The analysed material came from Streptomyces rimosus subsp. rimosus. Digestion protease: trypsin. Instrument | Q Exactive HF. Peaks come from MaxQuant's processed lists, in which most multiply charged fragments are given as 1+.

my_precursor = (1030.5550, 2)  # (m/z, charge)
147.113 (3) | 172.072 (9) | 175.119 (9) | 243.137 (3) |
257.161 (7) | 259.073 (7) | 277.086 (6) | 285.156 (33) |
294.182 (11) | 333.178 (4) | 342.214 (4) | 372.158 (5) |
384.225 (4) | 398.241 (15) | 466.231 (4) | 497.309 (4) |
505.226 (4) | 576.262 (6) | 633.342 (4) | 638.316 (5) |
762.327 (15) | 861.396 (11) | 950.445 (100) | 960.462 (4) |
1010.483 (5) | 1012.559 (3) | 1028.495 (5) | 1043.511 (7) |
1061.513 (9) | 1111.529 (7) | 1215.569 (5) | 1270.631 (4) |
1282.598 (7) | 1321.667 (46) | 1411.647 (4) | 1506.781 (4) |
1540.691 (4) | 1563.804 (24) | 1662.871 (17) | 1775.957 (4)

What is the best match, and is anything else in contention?
GNIIVGGKPITGSVETAGDFK
P(correct): 0.99
Other candidates: -

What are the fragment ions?
y1 147.113, b2 172.072, a3 257.161, b3 285.156, y2 294.182, int VGGK 342.214, b4 398.241, y4 466.231, b5 497.309, y6 638.316, y10 1010.483, y11 1111.529, y13 1321.667, y15 1506.781, y16 1563.804, y17 1662.871, y18 1775.957